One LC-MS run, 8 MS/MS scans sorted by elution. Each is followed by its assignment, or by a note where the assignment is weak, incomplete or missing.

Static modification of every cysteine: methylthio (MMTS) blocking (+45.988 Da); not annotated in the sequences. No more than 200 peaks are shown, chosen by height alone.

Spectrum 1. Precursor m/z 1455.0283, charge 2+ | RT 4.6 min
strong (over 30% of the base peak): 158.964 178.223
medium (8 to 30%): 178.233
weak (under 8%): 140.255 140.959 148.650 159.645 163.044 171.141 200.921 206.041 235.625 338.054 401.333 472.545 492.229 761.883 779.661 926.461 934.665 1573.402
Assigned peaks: nothing assigned
Interpretation: none found

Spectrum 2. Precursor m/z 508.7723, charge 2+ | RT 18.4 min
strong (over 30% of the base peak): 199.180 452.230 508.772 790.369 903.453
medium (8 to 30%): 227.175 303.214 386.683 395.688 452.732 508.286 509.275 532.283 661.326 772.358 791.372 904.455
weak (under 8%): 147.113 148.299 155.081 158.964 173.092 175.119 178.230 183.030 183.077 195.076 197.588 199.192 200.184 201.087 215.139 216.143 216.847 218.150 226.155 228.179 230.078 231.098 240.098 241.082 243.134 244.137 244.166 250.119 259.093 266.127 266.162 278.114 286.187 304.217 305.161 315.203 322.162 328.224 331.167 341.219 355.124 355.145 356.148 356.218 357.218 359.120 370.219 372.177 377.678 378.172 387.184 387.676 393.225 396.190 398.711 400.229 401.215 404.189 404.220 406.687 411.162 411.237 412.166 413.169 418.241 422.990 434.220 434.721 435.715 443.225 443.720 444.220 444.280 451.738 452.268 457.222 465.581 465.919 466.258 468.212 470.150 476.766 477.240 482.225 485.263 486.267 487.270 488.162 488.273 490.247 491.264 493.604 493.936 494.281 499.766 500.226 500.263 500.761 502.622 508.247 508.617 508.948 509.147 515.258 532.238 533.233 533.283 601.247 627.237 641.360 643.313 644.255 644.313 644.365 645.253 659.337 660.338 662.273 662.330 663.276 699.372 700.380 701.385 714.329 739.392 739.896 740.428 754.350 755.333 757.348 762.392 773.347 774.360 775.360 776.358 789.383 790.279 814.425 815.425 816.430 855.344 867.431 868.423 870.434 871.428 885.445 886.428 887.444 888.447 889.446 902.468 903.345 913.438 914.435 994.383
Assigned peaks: 147.113: y1; 661.326: y5; 331.167: y5^2; 790.369: y6; 395.688: y6^2; 903.453: y7; 452.230: y7^2; 227.175: b2; 356.218: b3; 641.360: b5; 870.434: b7; 435.715: b7^2; 643.313: y5-18; 322.162: y5-18^2; 772.358: y6-18; 773.347: y6-17; 386.683: y6-18^2; 885.445: y7-18; 886.428: y7-17; 443.225: y7-18^2; 443.720: y7-17^2; 199.180: a2; 328.224: a3; 499.766: prec-18^2; 500.263: prec-17^2; 508.772: prec^2; 215.139: int. LE-28; 230.078: int. DN; 243.134: int. LE; 359.120: int. EDN; 200.184: a2 13C; 216.143: int. LE-28 13C; 228.179: b2 13C; 244.137: int. LE 13C; 357.218: b3 13C; 387.184: y6-18^2 13C; 396.190: y6^2 13C; 444.220: y7-17^2 13C; 452.732: y7^2 13C; 500.761: prec-17^2 13C; 509.275: prec^2 13C; 644.313: y5-18 13C; 662.330: y5 13C; 791.372: y6 13C; 904.455: y7 13C
Interpretation: LLEREDNK 50%; or something unlisted 50%

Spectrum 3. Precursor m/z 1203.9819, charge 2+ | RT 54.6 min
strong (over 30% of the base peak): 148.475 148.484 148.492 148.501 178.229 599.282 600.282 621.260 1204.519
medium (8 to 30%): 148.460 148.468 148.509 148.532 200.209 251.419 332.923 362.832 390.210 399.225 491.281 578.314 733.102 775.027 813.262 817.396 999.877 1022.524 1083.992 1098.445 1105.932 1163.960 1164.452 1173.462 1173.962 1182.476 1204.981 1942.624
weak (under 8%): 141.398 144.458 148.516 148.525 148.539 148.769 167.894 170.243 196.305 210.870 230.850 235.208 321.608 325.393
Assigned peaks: nothing assigned
Interpretation: unidentified

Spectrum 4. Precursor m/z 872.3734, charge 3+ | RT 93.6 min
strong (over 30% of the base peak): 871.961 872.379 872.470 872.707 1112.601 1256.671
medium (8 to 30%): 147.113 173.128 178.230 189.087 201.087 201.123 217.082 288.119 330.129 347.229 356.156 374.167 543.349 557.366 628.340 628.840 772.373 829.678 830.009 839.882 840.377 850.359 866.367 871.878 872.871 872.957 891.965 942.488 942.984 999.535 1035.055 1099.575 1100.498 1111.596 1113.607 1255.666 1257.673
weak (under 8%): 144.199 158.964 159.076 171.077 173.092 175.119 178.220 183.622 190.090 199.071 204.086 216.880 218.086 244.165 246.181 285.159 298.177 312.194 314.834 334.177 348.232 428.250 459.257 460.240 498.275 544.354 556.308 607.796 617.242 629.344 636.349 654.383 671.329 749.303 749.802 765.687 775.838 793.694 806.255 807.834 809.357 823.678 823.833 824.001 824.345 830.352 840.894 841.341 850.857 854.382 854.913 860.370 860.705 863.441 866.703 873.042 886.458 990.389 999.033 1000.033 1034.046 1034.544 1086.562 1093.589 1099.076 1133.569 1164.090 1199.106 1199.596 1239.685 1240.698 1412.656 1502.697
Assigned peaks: nothing assigned
Interpretation: unknown

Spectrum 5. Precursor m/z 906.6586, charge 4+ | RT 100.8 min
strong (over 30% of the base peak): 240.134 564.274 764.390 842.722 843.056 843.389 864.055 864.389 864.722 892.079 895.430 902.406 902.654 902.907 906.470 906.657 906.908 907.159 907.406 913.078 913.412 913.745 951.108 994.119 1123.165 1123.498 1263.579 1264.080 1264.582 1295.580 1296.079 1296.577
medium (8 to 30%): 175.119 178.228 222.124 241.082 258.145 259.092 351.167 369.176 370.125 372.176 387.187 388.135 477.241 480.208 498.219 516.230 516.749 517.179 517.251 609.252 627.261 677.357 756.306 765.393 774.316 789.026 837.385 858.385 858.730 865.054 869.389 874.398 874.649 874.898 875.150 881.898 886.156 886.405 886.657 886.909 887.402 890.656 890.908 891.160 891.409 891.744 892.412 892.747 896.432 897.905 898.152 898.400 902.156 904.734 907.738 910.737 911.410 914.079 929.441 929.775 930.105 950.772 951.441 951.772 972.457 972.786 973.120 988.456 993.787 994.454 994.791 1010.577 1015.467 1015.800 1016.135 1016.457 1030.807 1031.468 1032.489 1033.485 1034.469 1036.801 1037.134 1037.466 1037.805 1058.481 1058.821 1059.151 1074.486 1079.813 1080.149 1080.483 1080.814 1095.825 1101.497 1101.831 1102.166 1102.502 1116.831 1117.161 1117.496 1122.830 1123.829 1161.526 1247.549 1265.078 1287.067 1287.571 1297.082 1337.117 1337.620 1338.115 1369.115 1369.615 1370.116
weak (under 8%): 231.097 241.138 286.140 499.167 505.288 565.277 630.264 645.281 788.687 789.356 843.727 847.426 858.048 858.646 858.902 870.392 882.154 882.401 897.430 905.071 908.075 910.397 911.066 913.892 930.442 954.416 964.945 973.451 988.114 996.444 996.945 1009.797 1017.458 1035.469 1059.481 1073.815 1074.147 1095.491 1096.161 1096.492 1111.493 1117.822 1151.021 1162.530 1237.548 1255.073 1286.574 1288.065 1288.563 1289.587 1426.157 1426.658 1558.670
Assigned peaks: 175.119: y1; 477.241: y5; 564.274: y6; 677.357: y7; 764.390: y8; 895.430: y9; 1032.489: y10; 516.749: y10^2; 1161.526: y11; 1289.587: y12; 996.444: y18^2; 788.687: y21^3; 1295.580: y23^2; 864.055: y23^3; 1369.115: y24^2; 913.078: y24^3; 950.772: y25^3; 993.787: y26^3; 1036.801: y27^3; 1079.813: y28^3; 1122.830: y29^3; 258.145: b2; 387.187: b3; 516.230: b4; 774.316: b6; 1034.469: b8; 910.397: b22^3; 1015.467: y10-17; 874.398: y16-18^2; 1263.579: y23-64^2; 1286.574: y23-18^2; 1287.067: y23-17^2; 1337.117: y24-64^2; 240.134: b2-18; 369.176: b3-18; 498.219: b4-18; 627.261: b5-18; 756.306: b6-18; 869.389: b7-18; 890.656: prec-64^4; 902.156: prec-18^4; 902.406: prec-17^4; 906.657: prec^4; 231.097: int. EE-28; 241.082: int. EE-18; 259.092: int. EE; 370.125: int. EEE-18; 372.176: int. EEL; 388.135: int. EEE; 517.179: int. EEEE; 241.138: b2-18 13C; 517.251: y10^2 13C; 565.277: y6 13C; 765.393: y8 13C; 789.026: y21^3 13C; 789.356: y21^3 13C2; 864.389: y23^3 13C; 864.722: y23^3 13C2; 865.054: y23^3 13C3; 870.392: b7-18 13C; 874.898: y16-18^2 13C; 890.908: prec-64^4 13C; 891.160: prec-64^4 13C2; 891.409: prec-64^4 13C3; 896.432: y9 13C; 897.430: y9 13C2; 902.654: prec-17^4 13C; 902.907: prec-17^4 13C2; 906.908: prec^4 13C; 907.159: prec^4 13C2; 907.406: prec^4 13C3; 910.737: b22^3 13C; 911.066: b22^3 13C2; 913.412: y24^3 13C; 913.745: y24^3 13C2; 914.079: y24^3 13C3; 951.108: y25^3 13C; 951.441: y25^3 13C2; 951.772: y25^3 13C3; 994.119: y26^3 13C; 994.454: y26^3 13C2; 994.791: y26^3 13C3; 996.945: y18^2 13C; 1033.485: y10 13C; 1035.469: b8 13C; 1037.134: y27^3 13C; 1037.466: y27^3 13C2; 1037.805: y27^3 13C3; 1080.149: y28^3 13C; 1080.483: y28^3 13C2; 1080.814: y28^3 13C3; 1123.165: y29^3 13C; 1123.498: y29^3 13C2; 1123.829: y29^3 13C3; 1162.530: y11 13C; 1264.080: y23-64^2 13C; 1264.582: y23-64^2 13C2; 1265.078: y23-64^2 13C3; 1287.571: y23-17^2 13C; 1288.065: y23-17^2 13C2; 1288.563: y23-17^2 13C3; 1296.079: y23^2 13C; 1296.577: y23^2 13C2; 1297.082: y23^2 13C3; 1337.620: y24-64^2 13C; 1338.115: y24-64^2 13C2; 1369.615: y24^2 13C; 1370.116: y24^2 13C2
Interpretation: EKEEEELFPESERPEM[+15.9949]LSEQEHMSISGSSAR 99%

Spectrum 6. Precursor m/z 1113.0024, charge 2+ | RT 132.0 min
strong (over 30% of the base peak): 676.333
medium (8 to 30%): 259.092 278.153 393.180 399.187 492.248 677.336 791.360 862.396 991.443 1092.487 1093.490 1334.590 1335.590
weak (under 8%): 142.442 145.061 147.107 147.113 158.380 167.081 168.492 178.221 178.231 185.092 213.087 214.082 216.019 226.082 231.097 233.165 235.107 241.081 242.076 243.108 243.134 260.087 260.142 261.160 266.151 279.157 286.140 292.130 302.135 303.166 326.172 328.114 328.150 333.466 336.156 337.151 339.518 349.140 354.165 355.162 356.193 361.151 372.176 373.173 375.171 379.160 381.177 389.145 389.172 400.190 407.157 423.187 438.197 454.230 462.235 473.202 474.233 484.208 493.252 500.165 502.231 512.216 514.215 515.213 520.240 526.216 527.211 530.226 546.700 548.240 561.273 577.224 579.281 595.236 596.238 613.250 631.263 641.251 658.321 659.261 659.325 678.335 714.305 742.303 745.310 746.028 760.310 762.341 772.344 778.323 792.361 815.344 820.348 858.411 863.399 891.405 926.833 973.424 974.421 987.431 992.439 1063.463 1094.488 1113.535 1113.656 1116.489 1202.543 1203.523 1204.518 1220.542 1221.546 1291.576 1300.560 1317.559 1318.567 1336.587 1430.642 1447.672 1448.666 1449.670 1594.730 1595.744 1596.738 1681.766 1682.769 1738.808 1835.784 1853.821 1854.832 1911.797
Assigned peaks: nothing assigned
Interpretation: no reliable match

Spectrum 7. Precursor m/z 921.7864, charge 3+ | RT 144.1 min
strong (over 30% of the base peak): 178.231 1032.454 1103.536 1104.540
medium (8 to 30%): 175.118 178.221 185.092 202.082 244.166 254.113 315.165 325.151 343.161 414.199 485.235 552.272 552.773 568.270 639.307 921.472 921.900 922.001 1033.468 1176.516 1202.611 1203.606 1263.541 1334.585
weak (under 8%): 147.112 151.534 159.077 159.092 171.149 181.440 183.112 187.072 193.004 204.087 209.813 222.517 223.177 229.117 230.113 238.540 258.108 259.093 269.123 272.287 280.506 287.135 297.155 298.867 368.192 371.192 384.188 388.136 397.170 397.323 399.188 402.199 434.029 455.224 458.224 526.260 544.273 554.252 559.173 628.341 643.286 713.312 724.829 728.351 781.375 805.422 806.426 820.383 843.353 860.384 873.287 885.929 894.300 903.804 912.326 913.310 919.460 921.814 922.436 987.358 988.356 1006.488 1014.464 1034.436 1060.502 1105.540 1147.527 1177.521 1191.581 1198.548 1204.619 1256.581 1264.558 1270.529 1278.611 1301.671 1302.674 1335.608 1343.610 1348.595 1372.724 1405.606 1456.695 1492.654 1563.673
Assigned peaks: nothing assigned
Interpretation: unassigned

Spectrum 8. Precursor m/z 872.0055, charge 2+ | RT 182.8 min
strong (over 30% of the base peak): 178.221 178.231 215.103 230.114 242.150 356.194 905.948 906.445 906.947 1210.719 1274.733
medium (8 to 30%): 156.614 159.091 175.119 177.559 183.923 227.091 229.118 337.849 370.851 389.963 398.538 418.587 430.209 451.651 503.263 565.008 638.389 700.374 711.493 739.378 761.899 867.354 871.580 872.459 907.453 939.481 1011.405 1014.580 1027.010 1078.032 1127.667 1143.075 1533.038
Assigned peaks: 1014.580: y9; 1127.667: y10; 1274.733: y11; 242.150: b2; 356.194: b3; 503.263: int. QNIF
Interpretation: LQNIFLGLVNIIEEK 85%; or something unlisted 15%

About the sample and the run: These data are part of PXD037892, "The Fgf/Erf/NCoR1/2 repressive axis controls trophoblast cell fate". The material is from Mus musculus. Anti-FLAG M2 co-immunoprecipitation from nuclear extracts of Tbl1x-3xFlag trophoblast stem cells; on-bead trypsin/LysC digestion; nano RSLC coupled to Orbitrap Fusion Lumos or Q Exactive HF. Sample details: strain: TSGFP trophoblast stem cell line; material: trophoblast stem cells; genotype: Tbl1x-3xFlag overexpression; treatment: PD0325901; dose: 3 µM; extract: anti-FLAG co-immunoprecipitation of nuclear extract, on-bead digest; method: Orbitrap Fusion Lumos. Peptides were produced with trypsin as the protease. Ions fragmented via HCD.